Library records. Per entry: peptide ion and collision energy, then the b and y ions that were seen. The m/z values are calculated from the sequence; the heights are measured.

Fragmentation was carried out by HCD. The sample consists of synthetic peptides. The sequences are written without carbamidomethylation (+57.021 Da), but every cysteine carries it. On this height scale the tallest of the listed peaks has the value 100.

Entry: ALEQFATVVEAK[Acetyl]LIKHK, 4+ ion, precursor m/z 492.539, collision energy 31
554.348 (100.00) y9++, 654.406 (41.99) y11++, 504.814 (35.01) y8++, 603.882 (30.00) y10++, 589.298 (26.00) b5, 440.292 (25.00) y7++, 185.128 (24.00) b2, 284.172 (24.00) y2, 1008.620 (18.99) y8, 442.230 (18.01) b4
879.577 (17.00) y7, 638.435 (15.00) y5, 1107.688 (15.00) y9, 808.540 (13.00) y6, 147.113 (12.00) y1, 689.924 (12.00) y12++, 412.267 (11.00) y3, 525.351 (10.00) y4, 763.459 (8.00) y13++, 314.171 (4.00) b3
761.383 (4.00) b7, 404.774 (3.00) y6++, 660.335 (2.00) b6

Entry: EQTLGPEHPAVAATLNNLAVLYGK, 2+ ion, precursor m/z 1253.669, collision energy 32
480.282 (100.00) y4, 367.198 (83.98) y3, 1614.921 (64.01) y16, 892.416 (62.01) b8, 928.979 (58.01) b18++, 872.437 (54.00) b17++, 579.350 (41.99) y5, 650.387 (38.99) y6, 204.134 (37.01) y2, 1159.574 (32.01) b11
1018.052 (29.00) y20++, 964.497 (28.00) b19++, 1301.648 (21.00) b13, 815.415 (20.00) b16++, 1230.611 (20.00) b12, 989.541 (16.00) y19++, 1060.506 (14.00) b10, 1125.118 (14.00) y22++, 1347.763 (13.00) y13, 1515.780 (13.00) b15
991.557 (12.00) y9, 1014.031 (12.00) b20++, 1927.987 (12.00) b19, 359.156 (11.00) b3, 1205.689 (11.00) y11, 1276.726 (11.00) y12, 147.113 (10.00) y1, 1074.594 (10.00) y21++, 1402.696 (10.00) b14, 1856.950 (10.00) b18
877.514 (9.00) y8, 1446.832 (9.00) y14, 1629.823 (9.00) b16, 1743.866 (9.00) b17, 1751.980 (9.00) y17, 258.108 (8.00) b2, 876.494 (8.00) y17++, 472.240 (7.00) b4, 701.852 (7.00) b14++, 755.357 (7.00) b7
763.471 (6.00) y7, 615.809 (5.00) b12++, 758.394 (5.00) b15++, 1104.641 (5.00) y10, 1517.869 (5.00) y15, 529.262 (4.00) b5, 807.964 (3.00) y16++

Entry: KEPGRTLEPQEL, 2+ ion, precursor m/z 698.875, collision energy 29
1139.605 (100.00) y10, 911.495 (45.00) b8, 486.256 (40.99) y4, 633.328 (32.01) b11++, 570.306 (26.00) y10++, 568.807 (20.00) b10++, 258.145 (14.00) b2, 1268.648 (13.00) y11, 1136.606 (9.00) b10, 782.452 (5.00) b7
132.102 (3.00) y1, 456.251 (3.00) b8++, 261.145 (2.00) y2, 615.298 (2.00) y5, 1042.553 (2.00) y9, 389.203 (1.00) y3, 568.320 (1.00) b5, 634.828 (1.00) y11++, 1265.648 (1.00) b11

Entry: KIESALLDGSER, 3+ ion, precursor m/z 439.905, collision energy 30
563.242 (100.00) y5, 642.382 (62.99) b6, 448.215 (62.01) y4, 529.298 (34.01) b5, 676.326 (23.00) y6, 175.119 (14.00) y1, 391.194 (8.00) y3, 304.162 (5.00) y2, 338.667 (3.00) y6++, 458.261 (3.00) b4
755.466 (3.00) b7, 282.125 (2.00) y5++, 371.229 (2.00) b3, 242.186 (1.00) b2

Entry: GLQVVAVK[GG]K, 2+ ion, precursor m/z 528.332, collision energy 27
658.425 (100.00) y5, 299.171 (73.00) b3, 757.493 (73.00) y6, 559.356 (72.02) y4, 398.240 (34.01) b4, 488.319 (25.00) y3, 389.251 (22.00) y2, 171.113 (20.00) b2, 443.279 (18.01) y7++, 885.552 (15.00) y7
497.308 (13.00) b5, 568.345 (8.00) b6, 147.113 (7.00) y1, 499.821 (4.00) y8++, 329.716 (3.00) y5++, 667.414 (3.00) b7, 909.552 (3.00) b8

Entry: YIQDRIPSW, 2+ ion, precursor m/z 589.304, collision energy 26
901.453 (100.00) y7, 789.425 (56.98) b6, 389.182 (54.00) y3, 277.155 (27.00) b2, 773.394 (27.00) y6, 973.510 (20.00) b8, 205.097 (16.00) y1, 451.230 (14.00) y7++, 676.341 (11.00) b5, 507.772 (7.00) y8++
292.129 (6.00) y2, 405.213 (6.00) b3, 443.743 (6.00) b7++, 1014.537 (6.00) y8, 487.259 (5.00) b8++, 658.367 (5.00) y5, 502.266 (4.00) y4, 395.216 (3.00) b6++, 387.201 (2.00) y6++, 520.240 (1.00) b4

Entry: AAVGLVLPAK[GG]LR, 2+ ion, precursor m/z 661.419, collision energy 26
698.431 (100.00) y5, 811.515 (58.01) y6, 910.583 (47.00) y7, 412.255 (28.00) b5, 511.324 (27.00) b6, 624.408 (17.00) b7, 1080.689 (17.00) y9, 299.171 (10.00) b4, 590.382 (7.00) y10++, 512.337 (6.00) y8++
540.848 (6.00) y9++, 1023.667 (6.00) y8, 242.150 (4.00) b3, 143.081 (2.00) b2, 175.119 (2.00) y1, 406.261 (2.00) y6++, 601.378 (2.00) y4, 288.203 (1.00) y2, 530.341 (1.00) y3, 1179.757 (1.00) y10

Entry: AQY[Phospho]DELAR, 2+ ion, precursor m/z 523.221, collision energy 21
846.339 (100.00) y6, 200.103 (52.98) b2, 487.703 (38.99) y7++, 603.310 (16.00) y5, 443.133 (11.00) b3, 246.156 (10.00) y2, 175.119 (9.00) y1, 488.283 (8.00) y4, 359.240 (7.00) y3, 558.160 (5.00) b4
687.202 (4.00) b5, 800.286 (3.00) b6, 871.323 (3.00) b7

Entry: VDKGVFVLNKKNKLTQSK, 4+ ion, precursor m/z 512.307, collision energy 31
651.399 (100.00) y11++, 594.857 (69.58) y10++, 611.375 (63.04) y16+++, 649.718 (60.89) y17+++, 646.356 (50.00) b6, 463.251 (34.79) y4, 700.933 (32.62) y12++, 852.512 (30.44) y15++, 568.677 (28.27) y15+++, 774.467 (26.10) y13++
576.335 (23.91) y5, 147.113 (19.57) y1, 516.647 (19.57) y13+++, 745.424 (19.57) b7, 215.103 (17.40) b2, 499.287 (17.40) b5, 537.835 (17.40) y9++, 434.602 (15.22) y11+++, 234.145 (13.05) y2, 400.219 (10.87) b4
473.788 (10.87) y8++, 818.473 (10.87) y7, 467.624 (8.70) y12+++, 490.965 (8.70) b13+++, 528.659 (8.70) b14+++, 946.568 (8.70) y8, 396.907 (6.52) y10+++, 704.430 (6.52) y6, 323.682 (4.35) b6++, 343.198 (4.35) b3
362.203 (4.35) y3, 373.216 (4.35) b7++, 409.740 (4.35) y7++, 735.943 (4.35) b13++, 824.001 (4.35) y14++, 634.039 (2.17) b17+++

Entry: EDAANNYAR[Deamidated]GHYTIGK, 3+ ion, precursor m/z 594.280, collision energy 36
775.410 (100.00) y7, 204.134 (99.02) y2, 245.077 (54.98) b2, 418.266 (37.01) y4, 581.329 (37.01) y5, 317.218 (32.01) y3, 147.113 (23.00) y1, 718.388 (23.00) y6, 388.208 (20.00) y7++, 316.114 (17.00) b3
1003.532 (17.00) y9, 502.270 (11.00) y9++, 932.495 (8.00) y8, 583.801 (7.00) y10++, 359.698 (6.00) y6++, 466.751 (5.00) y8++, 640.823 (5.00) y11++, 1166.595 (4.00) y10, 697.844 (2.00) y12++, 501.194 (1.00) b5

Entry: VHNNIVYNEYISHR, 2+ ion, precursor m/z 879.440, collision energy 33
237.135 (100.00) b2, 1180.575 (56.01) y9, 1081.506 (50.98) y8, 1521.745 (39.99) y12, 578.305 (30.00) b5, 351.178 (27.00) b3, 465.220 (26.00) b4, 918.443 (22.00) y7, 1407.702 (22.00) y11, 399.210 (21.00) y3
829.905 (20.00) y13++, 175.119 (18.99) y1, 675.357 (14.00) y5, 1293.659 (13.00) y10, 677.373 (12.00) b6, 804.400 (8.00) y6, 1083.522 (8.00) b9, 512.294 (7.00) y4, 312.178 (6.00) y2, 761.376 (4.00) y12++
840.436 (3.00) b7, 541.257 (2.00) y8++, 1246.585 (2.00) b10, 954.479 (1.00) b8, 1359.669 (1.00) b11

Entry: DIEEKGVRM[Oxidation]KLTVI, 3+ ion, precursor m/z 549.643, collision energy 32
132.102 (100.00) y1, 229.118 (91.99) b2, 709.905 (89.99) y12++, 231.170 (47.00) y2, 645.384 (33.01) y11++, 758.414 (27.00) b13++, 358.161 (23.00) b3, 708.879 (23.00) b12++, 580.863 (20.00) y10++, 658.356 (18.01) b11++
516.815 (13.00) y9++, 601.814 (11.00) b10++, 487.203 (6.00) b4, 464.248 (5.00) b8++, 332.218 (4.00) y3, 438.770 (2.00) y7++, 488.305 (2.00) y8++, 537.766 (1.00) b9++, 766.447 (1.00) y13++, 1032.623 (1.00) y9